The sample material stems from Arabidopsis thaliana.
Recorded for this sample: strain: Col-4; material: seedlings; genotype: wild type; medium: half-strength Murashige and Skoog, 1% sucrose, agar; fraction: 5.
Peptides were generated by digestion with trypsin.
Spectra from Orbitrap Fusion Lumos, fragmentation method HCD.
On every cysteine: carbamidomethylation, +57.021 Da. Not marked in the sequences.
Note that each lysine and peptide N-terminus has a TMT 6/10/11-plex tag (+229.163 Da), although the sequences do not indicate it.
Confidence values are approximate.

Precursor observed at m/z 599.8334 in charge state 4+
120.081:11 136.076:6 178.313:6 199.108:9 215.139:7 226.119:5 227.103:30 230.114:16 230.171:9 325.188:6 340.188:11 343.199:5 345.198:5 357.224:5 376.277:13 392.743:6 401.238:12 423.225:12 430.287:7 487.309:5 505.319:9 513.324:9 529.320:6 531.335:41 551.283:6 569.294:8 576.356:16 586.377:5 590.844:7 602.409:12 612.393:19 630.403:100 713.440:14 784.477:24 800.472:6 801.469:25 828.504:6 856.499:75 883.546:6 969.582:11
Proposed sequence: N[Deamidated]ALAIAVATEYTFPQAEK, probability 99%
Mods: deamidation on N1; Calculated monoisotopic mass: 2395.3041 Da; Precursor mass error: +0.2 ppm; Intensity explained: 28%; Backbone bonds with an ion: 9 of 17; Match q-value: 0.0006; Precursor neutral mass: 2395.304 Da; Order taken from the database: A2-L3, A4-I5, A8-F13, P14-Q15
Assignments: y5 (801.47) | b6 (784.48) | y3 (576.36) | b5 (713.44) | y1 (376.28) | y5^2 (401.24) | immonium F (120.08) | y2 (505.32) | tag ion (230.17) | b3 (529.32) | immonium Y (136.08) | b7 (883.55) | b1 (345.20) | AVAT internal (343.20) | y2-H2O (487.31)